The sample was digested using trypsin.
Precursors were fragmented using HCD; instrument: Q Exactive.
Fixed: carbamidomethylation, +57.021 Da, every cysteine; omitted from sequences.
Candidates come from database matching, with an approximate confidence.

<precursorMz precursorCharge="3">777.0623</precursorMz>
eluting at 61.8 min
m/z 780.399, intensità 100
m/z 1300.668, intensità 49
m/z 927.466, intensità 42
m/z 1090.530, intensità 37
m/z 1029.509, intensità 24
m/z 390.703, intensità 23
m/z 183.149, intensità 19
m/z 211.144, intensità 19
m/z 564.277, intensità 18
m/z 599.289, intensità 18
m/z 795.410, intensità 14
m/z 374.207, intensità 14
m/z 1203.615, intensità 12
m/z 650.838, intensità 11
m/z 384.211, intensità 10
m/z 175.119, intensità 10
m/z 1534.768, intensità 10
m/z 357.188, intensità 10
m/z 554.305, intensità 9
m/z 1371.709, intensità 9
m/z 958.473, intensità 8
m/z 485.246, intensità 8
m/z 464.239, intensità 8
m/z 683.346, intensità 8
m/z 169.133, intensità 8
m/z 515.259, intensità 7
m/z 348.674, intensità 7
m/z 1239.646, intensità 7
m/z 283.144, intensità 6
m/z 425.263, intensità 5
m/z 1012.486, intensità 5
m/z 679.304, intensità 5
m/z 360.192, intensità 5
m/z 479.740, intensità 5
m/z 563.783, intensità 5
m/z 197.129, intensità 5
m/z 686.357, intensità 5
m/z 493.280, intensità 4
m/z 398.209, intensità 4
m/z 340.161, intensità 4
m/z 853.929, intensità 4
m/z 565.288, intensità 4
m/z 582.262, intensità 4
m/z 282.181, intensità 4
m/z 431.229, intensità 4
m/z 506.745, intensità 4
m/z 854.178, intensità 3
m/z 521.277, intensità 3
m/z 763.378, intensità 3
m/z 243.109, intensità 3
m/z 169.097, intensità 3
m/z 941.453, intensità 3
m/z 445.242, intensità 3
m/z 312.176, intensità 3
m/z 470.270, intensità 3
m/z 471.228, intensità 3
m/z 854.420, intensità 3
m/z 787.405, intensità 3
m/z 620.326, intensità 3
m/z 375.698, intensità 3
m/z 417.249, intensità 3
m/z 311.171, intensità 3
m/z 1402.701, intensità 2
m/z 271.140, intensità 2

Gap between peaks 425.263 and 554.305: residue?
The gap equals 129.042 and corresponds to glutamate (E), which has a residue mass of 129.043.

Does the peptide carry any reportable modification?
Yes, the peptide carries a diglycine remnant of ubiquitin on K2.

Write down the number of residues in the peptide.
The peptide has 18 residues.

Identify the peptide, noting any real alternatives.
{"NK[GG]QNPVYAPLYFPEELHR": "99%"}

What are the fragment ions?
y6 (780.399), y10 (1300.668), y7 (927.466), y8 (1090.530), b8 (1029.509), y6 2+ (390.703), internal-PL-CO (183.149), internal-PL (211.144), b4 (599.289), b6 (795.410), internal-PLY (374.207), y9 (1203.615), y10 2+ (650.838), y1 (175.119), y12 (1534.768), b2 (357.188), y4 (554.305), y11 (1371.709), b7 (958.473), b3 (485.246), y7 2+ (464.239), y5 (683.346), internal-PV-CO (169.133), b8 2+ (515.259), b5 2+ (348.674), b10 (1239.646), y3 (425.263), b8-NH3 (1012.486), internal-PVY (360.192), b7 2+ (479.740), b9 2+ (563.783), internal-PV (197.129), y11 2+ (686.357), b6 2+ (398.209), b2-NH3 (340.161), b4-NH3 (582.262), internal-APL (282.181), internal-PVYA (431.229), b8-NH3 2+ (506.745), internal-PLYF (521.277), y6-NH3 (763.378), internal-QN (243.109), internal-AP (169.097), b7-NH3 (941.453), internal-YAPL (445.242), y2 (312.176), b7-NH3 2+ (471.228), b10 2+ (620.326), internal-NPV (311.171), b11 (1402.701)

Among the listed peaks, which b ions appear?
b2, b3, b4, b5, b6, b7, b8, b9, b10 and b11.

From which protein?
Heme oxygenase 1 (Hmox1, P14901), residues 68 to 85.

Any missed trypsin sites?
Missed sites: 0.

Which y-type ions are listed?
y1, y2, y3, y4, y5, y6, y7, y8, y9, y10, y11 and y12.